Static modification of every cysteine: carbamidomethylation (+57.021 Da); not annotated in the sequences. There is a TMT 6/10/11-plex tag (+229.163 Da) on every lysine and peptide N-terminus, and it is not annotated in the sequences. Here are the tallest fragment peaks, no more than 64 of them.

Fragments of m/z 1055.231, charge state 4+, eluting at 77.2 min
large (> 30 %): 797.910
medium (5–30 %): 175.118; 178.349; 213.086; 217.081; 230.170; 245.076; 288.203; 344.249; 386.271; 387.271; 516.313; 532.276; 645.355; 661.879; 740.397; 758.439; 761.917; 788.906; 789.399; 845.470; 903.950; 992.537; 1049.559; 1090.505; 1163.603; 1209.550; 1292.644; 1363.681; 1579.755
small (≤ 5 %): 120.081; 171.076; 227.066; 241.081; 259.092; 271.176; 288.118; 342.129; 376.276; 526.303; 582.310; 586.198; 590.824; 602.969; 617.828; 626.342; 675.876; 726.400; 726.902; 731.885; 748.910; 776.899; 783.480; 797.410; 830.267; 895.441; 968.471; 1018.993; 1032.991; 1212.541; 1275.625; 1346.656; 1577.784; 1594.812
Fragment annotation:
120.081,Imm-F
175.118,y1
213.086,internal-DP
217.081,internal-SE
227.066,internal-ED-18
230.170,tag ion
241.081,internal-EE-18
245.076,internal-ED
259.092,internal-EE
271.176,y2-17
288.118,internal-SEA
288.203,y2
342.129,internal-EDP
386.271,b1
387.271,y3
516.313,y4
526.303,b6(2+)
532.276,b11(3+)
582.310,y10(2+)
586.198,internal-PDEED
590.824,b7(2+)
602.969,b13(3+)
617.828,b8-17(2+)
626.342,b8(2+)
645.355,y5
675.876,b9(2+)
731.885,b10-17(2+)
740.397,b10(2+)
758.439,y6
788.906,b11-18(2+)
789.399,b11-17(2+)
797.910,b11(2+)
845.470,y7
895.441,b13-17(2+)
903.950,b13(2+)
968.471,b14(2+)
992.537,y8
1032.991,b15(2+)
1049.559,y9
1090.505,b16(2+)
1163.603,y10
1212.541,b18(2+)
1275.625,y11-17
1292.644,y11
1346.656,y12-17
1363.681,y12
1577.784,b11-17
1579.755,y14
1594.812,b11
Best candidate: RPWRPEEAVEDPDEEDEDNTSEAENGFSLEEVLR
Estimated confidence: almost certain
Modified residues: only the fixed ones
Theoretical neutral mass: 4216.9148 Da
Share of listed intensity explained: 84%
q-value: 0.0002
From protein: CCAAT/enhancer-binding protein zeta (CEBPZ, Q03701)
Organism: Homo sapiens
Measured neutral mass: 4216.895 Da

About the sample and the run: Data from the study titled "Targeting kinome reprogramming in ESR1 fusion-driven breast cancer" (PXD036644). Species in the dataset: Homo sapiens and Mus musculus. The peptides result from digestion with trypsin. Fragmentation by HCD; spectra measured on LTQ Orbitrap.